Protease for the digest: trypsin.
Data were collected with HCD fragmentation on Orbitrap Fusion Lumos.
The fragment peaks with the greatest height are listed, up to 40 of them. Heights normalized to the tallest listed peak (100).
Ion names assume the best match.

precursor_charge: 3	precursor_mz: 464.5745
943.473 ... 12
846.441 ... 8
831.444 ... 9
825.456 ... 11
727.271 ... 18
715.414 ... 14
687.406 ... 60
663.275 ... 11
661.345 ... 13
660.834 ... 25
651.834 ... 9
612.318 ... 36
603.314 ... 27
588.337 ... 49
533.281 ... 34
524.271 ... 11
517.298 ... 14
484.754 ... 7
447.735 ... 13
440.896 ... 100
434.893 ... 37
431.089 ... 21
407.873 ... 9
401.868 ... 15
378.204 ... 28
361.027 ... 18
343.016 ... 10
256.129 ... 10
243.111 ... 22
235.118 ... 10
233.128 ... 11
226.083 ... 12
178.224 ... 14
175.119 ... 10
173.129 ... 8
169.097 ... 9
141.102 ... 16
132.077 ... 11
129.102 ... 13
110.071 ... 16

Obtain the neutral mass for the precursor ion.
Using (m/z − 1.00728) × 3, the mass is 1390.702 Da.

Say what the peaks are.
y3+ +PYV at 378.204 | y7+ at 831.444 | y8++ +H at 484.754 | y9++ +P at 533.281 | y11++ +GT at 612.318 | y12++ +P at 660.834 | y12+++ at 440.896 | b2+ +AP at 169.097 | y9-H2O++ at 524.271 | y11-H2O++ at 603.314 | y12-H2O++ at 651.834 | a2+ at 141.102 | internal PGT at 256.129 | immonium H at 110.071

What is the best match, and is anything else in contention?
APGTPHSHTKPYV
Chance of being right: 99%